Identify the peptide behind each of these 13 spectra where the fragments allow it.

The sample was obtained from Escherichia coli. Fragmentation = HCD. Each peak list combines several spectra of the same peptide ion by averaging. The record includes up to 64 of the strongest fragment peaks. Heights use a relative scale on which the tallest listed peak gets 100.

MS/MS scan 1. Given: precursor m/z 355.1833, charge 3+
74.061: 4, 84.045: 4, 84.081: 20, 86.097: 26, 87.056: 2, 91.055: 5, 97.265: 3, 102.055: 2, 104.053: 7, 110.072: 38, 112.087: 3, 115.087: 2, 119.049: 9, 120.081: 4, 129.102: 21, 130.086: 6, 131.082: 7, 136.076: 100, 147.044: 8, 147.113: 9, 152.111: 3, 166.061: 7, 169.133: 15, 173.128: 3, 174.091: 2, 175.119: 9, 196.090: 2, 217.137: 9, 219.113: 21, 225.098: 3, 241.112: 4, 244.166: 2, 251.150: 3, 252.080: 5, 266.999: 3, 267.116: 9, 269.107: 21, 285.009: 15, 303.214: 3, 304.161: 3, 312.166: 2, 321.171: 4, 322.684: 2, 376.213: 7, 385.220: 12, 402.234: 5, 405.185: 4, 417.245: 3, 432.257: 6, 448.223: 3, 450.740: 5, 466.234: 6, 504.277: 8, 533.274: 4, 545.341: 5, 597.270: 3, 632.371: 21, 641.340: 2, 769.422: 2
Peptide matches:
1. YMHSLERK | 99%
Modifications: none
Theoretical neutral mass: 1062.5280 Da
Bond coverage: 7 of 7
Annotated peaks:
- y1, 147.113
- y1++, 74.061
- y2, 303.214
- y2++, 152.111
- y3, 432.257
- y4, 545.341
- y5, 632.371
- y6++, 385.220
- y7++, 450.740
- y1-H2O, 129.102
- y1-NH3, 130.086
- y6-H2O++, 376.213
- a2, 267.116
- int(HS), 225.098
- int(MH-CO), 241.112
- int(MH), 269.107
- immonium E-H2O, 84.045
- immonium K-NH3, 84.081
- immonium L/I, 86.097
- immonium E, 102.055
- immonium M, 104.053
- immonium H, 110.072
- immonium R-NH3, 112.087
- immonium Y, 136.076

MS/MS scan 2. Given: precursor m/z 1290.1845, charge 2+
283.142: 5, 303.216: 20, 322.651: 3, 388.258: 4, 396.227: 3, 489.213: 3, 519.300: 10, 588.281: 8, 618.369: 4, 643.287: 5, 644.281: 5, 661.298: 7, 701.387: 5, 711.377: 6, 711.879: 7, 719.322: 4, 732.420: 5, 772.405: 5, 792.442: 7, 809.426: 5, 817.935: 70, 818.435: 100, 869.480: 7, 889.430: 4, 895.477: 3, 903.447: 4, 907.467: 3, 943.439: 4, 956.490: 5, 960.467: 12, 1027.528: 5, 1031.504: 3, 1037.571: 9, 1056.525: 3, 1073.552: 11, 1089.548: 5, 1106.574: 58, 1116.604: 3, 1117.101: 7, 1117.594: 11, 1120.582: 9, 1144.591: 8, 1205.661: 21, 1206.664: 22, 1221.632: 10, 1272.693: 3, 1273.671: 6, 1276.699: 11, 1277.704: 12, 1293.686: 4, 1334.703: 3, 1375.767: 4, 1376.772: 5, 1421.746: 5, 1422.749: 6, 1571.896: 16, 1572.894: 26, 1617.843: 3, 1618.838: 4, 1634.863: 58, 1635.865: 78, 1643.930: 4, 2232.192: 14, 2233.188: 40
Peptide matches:
1. YRFGQGEVAPVVAPAPAPAPEVQTK | 90%
Modifications: none
Theoretical neutral mass: 2578.3544 Da
Bond coverage: 7 of 24
Annotated peaks:
- y6, 701.387
- y8, 869.480
- y10, 1037.571
- y12, 1205.661
- y13, 1276.699
- y14, 1375.767
- y16, 1571.896
- b18-H2O++, 895.477
- y12 isotope, 1206.664
- y13 isotope, 1277.704
- y14 isotope, 1376.772
- y16 isotope, 1572.894

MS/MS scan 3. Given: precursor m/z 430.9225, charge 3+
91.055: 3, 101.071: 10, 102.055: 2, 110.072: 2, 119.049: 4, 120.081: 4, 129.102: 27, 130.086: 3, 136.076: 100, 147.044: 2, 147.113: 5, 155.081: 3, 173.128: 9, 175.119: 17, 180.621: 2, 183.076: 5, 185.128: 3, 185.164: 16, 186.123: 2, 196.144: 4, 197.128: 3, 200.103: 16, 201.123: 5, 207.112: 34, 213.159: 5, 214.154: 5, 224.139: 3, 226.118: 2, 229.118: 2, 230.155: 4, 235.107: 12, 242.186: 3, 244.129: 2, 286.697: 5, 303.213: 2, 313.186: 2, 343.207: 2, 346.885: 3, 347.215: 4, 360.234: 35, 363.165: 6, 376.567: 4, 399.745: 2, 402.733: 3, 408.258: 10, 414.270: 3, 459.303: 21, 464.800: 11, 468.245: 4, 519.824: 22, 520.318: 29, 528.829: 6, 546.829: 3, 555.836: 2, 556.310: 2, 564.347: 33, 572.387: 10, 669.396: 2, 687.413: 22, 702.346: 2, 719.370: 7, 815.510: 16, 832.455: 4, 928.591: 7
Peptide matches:
1. YAQIKDIVGKR | 99%
Modifications: none
Theoretical neutral mass: 1289.7456 Da
Bond coverage: 10 of 10
Annotated peaks:
- y1, 175.119
- y2, 303.213
- y3, 360.234
- y3++, 180.621
- y4, 459.303
- y4++, 230.155
- y5, 572.387
- y5++, 286.697
- y6, 687.413
- y7, 815.510
- y7++, 408.258
- y8, 928.591
- y8++, 464.800
- y9++, 528.829
- y10++, 564.347
- y10+++, 376.567
- b2, 235.107
- b3, 363.165
- b6, 719.370
- b7, 832.455
- y3-NH3, 343.207
- y7-NH3++, 399.745
- y9-H2O++, 519.824
- y9-NH3++, 520.318
- y10-NH3++, 555.836
- b6-NH3, 702.346
- a2, 207.112
- int(IV-CO), 185.164
- int(GK), 186.123
- int(AQ), 200.103
- int(DI-CO), 201.123
- int(IV), 213.159
- int(DI), 229.118
- int(IK), 242.186
- int(KD), 244.129
- int(AQI), 313.186
- immonium Q, 101.071
- immonium Y, 136.076

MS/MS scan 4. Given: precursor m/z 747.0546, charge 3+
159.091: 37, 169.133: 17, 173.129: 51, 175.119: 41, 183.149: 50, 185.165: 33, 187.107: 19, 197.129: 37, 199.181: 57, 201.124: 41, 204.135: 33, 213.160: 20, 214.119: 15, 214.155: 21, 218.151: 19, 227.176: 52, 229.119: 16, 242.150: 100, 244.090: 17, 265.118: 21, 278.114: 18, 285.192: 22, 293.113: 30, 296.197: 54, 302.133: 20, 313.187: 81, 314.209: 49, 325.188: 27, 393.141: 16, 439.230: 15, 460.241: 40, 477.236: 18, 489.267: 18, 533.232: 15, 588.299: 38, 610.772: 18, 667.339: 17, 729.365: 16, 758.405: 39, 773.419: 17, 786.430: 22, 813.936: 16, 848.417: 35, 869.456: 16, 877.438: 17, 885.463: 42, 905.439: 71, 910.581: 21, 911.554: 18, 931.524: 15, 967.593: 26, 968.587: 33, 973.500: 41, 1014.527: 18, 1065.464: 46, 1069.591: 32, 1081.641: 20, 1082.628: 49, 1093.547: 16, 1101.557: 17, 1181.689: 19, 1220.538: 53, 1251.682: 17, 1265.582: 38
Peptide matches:
1. YEPIPVQN(+0.98)VEPTLGIGAPTDK | 85%
2. YEPIPVQ(+0.98)NVEPTLGIGAPTDK | 5%
Modifications: deamidation on N8
Theoretical neutral mass: 2238.1420 Da
Bond coverage: 5 of 20
Annotated peaks (best match):
- y4, 460.241
- y6, 588.299
- y8, 758.405
- y11, 1069.591
- b2, 293.113
- a2, 265.118

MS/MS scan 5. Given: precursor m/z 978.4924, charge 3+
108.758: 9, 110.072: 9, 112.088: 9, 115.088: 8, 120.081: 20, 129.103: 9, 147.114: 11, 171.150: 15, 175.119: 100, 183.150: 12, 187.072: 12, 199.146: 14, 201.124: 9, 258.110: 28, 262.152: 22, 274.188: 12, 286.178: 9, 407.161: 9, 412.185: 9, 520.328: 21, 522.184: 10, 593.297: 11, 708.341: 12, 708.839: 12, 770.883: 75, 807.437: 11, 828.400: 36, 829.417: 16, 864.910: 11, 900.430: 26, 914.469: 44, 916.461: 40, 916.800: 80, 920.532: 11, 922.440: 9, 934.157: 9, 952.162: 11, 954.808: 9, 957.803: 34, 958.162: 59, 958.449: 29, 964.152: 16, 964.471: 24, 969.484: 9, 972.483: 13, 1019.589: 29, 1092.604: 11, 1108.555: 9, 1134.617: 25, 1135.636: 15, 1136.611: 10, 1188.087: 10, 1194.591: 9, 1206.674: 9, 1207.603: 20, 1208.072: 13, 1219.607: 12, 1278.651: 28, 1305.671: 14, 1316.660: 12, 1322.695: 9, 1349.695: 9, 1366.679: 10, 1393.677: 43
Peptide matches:
1. ADAATLLALLTSD(+43.99)DAPTDDVLSAEFVVR | 90%
Modifications: carboxylation on D13
Theoretical neutral mass: 2932.4553 Da
Bond coverage: 10 of 27
Annotated peaks:
- y1, 175.119
- y2, 274.188
- y4, 520.328
- y7, 807.437
- y8, 920.532
- y9, 1019.589
- y10, 1134.617
- y26+++, 916.461
- y27+++, 954.808
- b2, 187.072
- b3, 258.110
- b5-H2O, 412.185
- parent-H2O+++, 972.483
- int(ATL), 286.178
- immonium R-NH3, 112.088
- immonium F, 120.081
- y26+++ isotope, 916.800
- y10 isotope, 1135.636

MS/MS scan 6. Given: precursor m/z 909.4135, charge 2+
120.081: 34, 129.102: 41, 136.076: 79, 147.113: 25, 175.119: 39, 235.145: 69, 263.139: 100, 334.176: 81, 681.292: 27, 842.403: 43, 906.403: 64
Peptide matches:
1. VYAVSMFNPQGNDM(+15.99)TK | 90%
Modifications: oxidation on M14
Theoretical neutral mass: 1816.8124 Da
Bond coverage: 5 of 15
Annotated peaks:
- y1, 147.113
- y6, 681.292
- y8, 906.403
- b2, 263.139
- b3, 334.176
- y1-H2O, 129.102
- y8-CH4SO, 842.403
- a2, 235.145
- immonium F, 120.081
- immonium Y, 136.076

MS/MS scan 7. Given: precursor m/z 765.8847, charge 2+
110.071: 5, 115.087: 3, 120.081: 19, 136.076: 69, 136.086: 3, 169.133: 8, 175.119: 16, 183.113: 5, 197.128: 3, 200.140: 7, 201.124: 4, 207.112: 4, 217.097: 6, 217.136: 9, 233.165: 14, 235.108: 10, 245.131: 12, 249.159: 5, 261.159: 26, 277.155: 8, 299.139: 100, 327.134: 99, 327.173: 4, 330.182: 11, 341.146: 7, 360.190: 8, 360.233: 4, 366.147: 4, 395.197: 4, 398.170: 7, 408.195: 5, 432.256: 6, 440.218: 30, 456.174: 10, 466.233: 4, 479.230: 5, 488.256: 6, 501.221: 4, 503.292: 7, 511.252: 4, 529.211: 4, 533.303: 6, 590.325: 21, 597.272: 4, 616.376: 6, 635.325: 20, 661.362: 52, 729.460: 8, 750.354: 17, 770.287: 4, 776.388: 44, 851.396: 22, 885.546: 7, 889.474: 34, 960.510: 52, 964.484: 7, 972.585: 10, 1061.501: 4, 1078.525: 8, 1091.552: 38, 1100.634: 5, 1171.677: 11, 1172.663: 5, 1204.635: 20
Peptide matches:
1. YYLMALDAGTGSIR | 99%
Modifications: none
Theoretical neutral mass: 1529.7548 Da
Bond coverage: 10 of 13
Annotated peaks:
- y1, 175.119
- y4, 432.256
- y5, 533.303
- y6, 590.325
- y7, 661.362
- y8, 776.388
- y9, 889.474
- y10, 960.510
- y11, 1091.552
- y12, 1204.635
- b2, 327.134
- b3, 440.218
- a2, 299.139
- int(SI-H2O), 183.113
- int(SI), 201.124
- int(LM-CO), 217.136
- int(LM), 245.131
- int(YL-CO), 249.159
- int(YL), 277.155
- int(YLM), 408.195
- int(YLMA), 479.230
- immonium Y, 136.076

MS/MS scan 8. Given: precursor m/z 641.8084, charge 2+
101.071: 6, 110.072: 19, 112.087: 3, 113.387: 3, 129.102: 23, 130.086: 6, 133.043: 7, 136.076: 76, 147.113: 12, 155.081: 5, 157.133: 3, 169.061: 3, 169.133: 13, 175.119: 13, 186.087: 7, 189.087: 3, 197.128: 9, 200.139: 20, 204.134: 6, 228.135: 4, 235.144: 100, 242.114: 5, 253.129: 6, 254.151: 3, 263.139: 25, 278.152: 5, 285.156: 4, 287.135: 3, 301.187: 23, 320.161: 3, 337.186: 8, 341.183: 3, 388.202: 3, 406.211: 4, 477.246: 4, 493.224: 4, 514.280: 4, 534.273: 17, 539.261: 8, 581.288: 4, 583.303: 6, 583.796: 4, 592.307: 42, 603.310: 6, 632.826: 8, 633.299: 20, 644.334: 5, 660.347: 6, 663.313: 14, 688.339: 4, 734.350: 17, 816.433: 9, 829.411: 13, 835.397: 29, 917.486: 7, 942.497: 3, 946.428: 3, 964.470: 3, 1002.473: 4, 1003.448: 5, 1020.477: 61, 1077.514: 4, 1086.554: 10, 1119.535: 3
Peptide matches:
1. YVGQTAEGAQMK | 99%
Modifications: none
Theoretical neutral mass: 1281.6023 Da
Bond coverage: 11 of 11
Annotated peaks:
- y1, 147.113
- y2, 278.152
- y3, 406.211
- y4, 477.246
- y5, 534.273
- y6, 663.313
- y7, 734.350
- y8, 835.397
- y10, 1020.477
- y11, 1119.535
- b2, 263.139
- b3, 320.161
- y1-H2O, 129.102
- y1-NH3, 130.086
- y3-H2O, 388.202
- y9-NH3, 946.428
- y10-H2O, 1002.473
- y10-NH3, 1003.448
- a2, 235.144
- parent-NH3++, 633.299
- int(GQ), 186.087
- int(VGQ), 285.156
- int(GQT), 287.135
- immonium Q, 101.071
- immonium Y, 136.076

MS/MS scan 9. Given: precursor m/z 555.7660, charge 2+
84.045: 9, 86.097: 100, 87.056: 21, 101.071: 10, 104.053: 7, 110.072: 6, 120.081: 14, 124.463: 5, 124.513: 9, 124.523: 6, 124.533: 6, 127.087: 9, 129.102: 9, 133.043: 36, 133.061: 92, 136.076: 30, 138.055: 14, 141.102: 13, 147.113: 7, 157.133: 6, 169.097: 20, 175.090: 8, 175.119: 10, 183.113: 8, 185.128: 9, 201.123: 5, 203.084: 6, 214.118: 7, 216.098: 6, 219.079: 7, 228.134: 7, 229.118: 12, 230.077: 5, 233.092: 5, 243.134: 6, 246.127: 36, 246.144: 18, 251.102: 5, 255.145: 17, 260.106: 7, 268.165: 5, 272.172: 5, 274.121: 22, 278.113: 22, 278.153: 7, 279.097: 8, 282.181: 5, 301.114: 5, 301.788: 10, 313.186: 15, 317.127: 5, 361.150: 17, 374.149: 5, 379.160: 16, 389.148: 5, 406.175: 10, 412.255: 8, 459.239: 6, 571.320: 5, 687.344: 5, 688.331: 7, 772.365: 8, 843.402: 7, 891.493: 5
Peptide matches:
1. YNTLGGVC(+57.02)LN | 99%
Modifications: carbamidomethylation on C8
Theoretical neutral mass: 1109.5175 Da
Bond coverage: 5 of 9
Annotated peaks:
- y1, 133.061
- y2, 246.144
- y3, 406.175
- b2, 278.113
- b3, 379.160
- y2-H2O, 228.134
- y2-NH3, 229.118
- y3-NH3, 389.148
- b3-H2O, 361.150
- b7-H2O, 687.344
- b7-NH3, 688.331
- int(GGV), 214.118
- int(NT), 216.098
- int(C(+57.02)L-CO), 246.127
- int(VC(+57.02)), 260.106
- int(C(+57.02)L), 274.121
- int(GVC(+57.02)), 317.127
- int(GGVC(+57.02)), 374.149
- immonium L/I, 86.097
- immonium N, 87.056
- immonium C(cam), 133.043
- immonium Y, 136.076

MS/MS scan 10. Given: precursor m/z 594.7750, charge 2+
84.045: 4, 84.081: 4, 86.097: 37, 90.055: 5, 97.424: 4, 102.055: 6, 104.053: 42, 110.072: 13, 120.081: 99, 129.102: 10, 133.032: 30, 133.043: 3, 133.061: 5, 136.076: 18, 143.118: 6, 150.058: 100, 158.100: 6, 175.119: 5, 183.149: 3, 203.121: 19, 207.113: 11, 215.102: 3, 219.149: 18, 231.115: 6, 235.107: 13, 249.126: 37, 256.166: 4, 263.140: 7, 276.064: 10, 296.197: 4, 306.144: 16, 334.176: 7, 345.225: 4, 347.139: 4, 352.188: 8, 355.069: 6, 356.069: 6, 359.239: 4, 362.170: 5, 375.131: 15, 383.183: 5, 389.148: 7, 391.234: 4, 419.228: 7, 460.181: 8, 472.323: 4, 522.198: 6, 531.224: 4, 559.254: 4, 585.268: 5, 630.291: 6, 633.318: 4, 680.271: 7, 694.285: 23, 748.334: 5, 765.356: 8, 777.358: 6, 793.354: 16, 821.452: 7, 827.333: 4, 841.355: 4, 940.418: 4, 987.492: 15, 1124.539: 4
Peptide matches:
1. YAALC(+57.02)DVFVM | 99%
Modifications: carbamidomethylation on C5
Theoretical neutral mass: 1187.5355 Da
Bond coverage: 7 of 9
Annotated peaks:
- y1, 150.058
- y2, 249.126
- b2, 235.107
- b3, 306.144
- b4, 419.228
- b6, 694.285
- b7, 793.354
- b8, 940.418
- y2-H2O, 231.115
- a2, 207.113
- a4, 391.234
- a7, 765.356
- int(DV), 215.102
- int(AAL), 256.166
- int(C(+57.02)D), 276.064
- int(DVF), 362.170
- int(C(+57.02)DV), 375.131
- int(LC(+57.02)D), 389.148
- int(ALC(+57.02)D), 460.181
- int(C(+57.02)DVF), 522.198
- immonium L/I, 86.097
- immonium M, 104.053
- immonium F, 120.081
- immonium C(cam), 133.043
- immonium Y, 136.076

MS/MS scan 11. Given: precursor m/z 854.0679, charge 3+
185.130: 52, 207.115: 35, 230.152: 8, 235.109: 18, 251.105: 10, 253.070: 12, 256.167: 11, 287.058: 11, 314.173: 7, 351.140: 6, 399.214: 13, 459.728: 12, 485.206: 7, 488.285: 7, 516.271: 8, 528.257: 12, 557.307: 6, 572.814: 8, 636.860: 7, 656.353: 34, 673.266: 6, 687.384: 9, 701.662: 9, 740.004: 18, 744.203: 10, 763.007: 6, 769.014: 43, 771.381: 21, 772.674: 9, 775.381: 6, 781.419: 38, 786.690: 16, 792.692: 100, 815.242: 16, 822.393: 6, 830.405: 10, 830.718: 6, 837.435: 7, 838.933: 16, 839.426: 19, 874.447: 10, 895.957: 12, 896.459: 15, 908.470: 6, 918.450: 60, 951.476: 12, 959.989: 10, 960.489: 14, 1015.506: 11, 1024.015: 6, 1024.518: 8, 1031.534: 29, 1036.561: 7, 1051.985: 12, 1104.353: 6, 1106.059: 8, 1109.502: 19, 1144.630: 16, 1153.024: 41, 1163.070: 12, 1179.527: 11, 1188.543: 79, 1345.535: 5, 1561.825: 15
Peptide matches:
1. YADYQQ(+0.98)IQFNHDKAYWNNLK | 40%
2. YADYQ(+0.98)QIQFNHDKAYWNNLK | 35%
3. YADYQQIQFN(+0.98)HDKAYWNNLK | 15%
4. YADYQQIQ(+0.98)FNHDKAYWNNLK | 5%
Annotated peaks (best match):
- y4, 488.285
- y6, 837.435
- y7, 908.470
- y8, 1036.561
- y12++, 775.381
- y13++, 839.426
- y14++, 895.957
- y15++, 960.489
- y16++, 1024.518
- y17++, 1106.059
- b2, 235.109
- y13-H2O++, 830.405
- y15-H2O++, 951.476
- y16-H2O++, 1015.506
- a2, 207.115
- y14++ isotope, 896.459

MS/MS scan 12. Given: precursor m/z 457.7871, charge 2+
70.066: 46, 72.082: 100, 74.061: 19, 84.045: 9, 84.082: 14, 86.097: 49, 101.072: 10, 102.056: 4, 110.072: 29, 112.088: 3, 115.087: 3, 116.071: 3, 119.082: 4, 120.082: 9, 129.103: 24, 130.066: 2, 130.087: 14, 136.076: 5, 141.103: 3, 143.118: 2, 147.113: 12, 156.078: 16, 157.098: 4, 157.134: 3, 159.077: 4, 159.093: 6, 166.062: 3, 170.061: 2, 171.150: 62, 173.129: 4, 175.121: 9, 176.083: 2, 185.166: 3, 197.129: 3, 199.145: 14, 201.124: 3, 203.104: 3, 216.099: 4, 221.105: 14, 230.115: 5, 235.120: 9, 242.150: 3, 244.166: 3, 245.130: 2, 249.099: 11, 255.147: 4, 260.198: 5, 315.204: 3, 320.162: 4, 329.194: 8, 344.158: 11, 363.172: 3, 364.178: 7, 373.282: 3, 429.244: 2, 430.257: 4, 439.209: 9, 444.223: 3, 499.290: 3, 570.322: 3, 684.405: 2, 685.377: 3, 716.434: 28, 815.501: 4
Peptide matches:
1. VVSQQLIK | 99%
Modifications: none
Theoretical neutral mass: 913.5597 Da
Bond coverage: 6 of 7
Annotated peaks:
- y1, 147.113
- y2, 260.198
- y3, 373.282
- y5++, 315.204
- y6, 716.434
- y7, 815.501
- b2, 199.145
- y1-H2O, 129.103
- y1-NH3, 130.087
- a2, 171.150
- int(SQ), 216.099
- int(QL), 242.150
- int(SQQ), 344.158
- immonium V, 72.082
- immonium Q-NH3, 84.045
- immonium K-NH3, 84.082
- immonium L/I, 86.097
- immonium Q, 101.072

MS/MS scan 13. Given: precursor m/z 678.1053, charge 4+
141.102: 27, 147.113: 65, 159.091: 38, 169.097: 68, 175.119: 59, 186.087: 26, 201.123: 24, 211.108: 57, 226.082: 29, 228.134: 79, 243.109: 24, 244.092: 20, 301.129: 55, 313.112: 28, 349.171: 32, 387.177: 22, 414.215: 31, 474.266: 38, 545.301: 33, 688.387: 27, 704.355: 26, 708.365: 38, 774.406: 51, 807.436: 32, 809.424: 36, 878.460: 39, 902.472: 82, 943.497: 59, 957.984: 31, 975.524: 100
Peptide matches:
1. YHLLSHLTAEQNVEVPAVYAGLER | 90%
Modifications: none
Theoretical neutral mass: 2708.3922 Da
Bond coverage: 9 of 23
Annotated peaks:
- y1, 175.119
- y4, 474.266
- y5, 545.301
- y6, 708.365
- y7, 807.436
- y9, 975.524
- b2, 301.129
- b3, 414.215
- b12++, 704.355
- int(PA-CO), 141.102
- int(PA), 169.097
- int(LS), 201.123
- int(QN), 243.109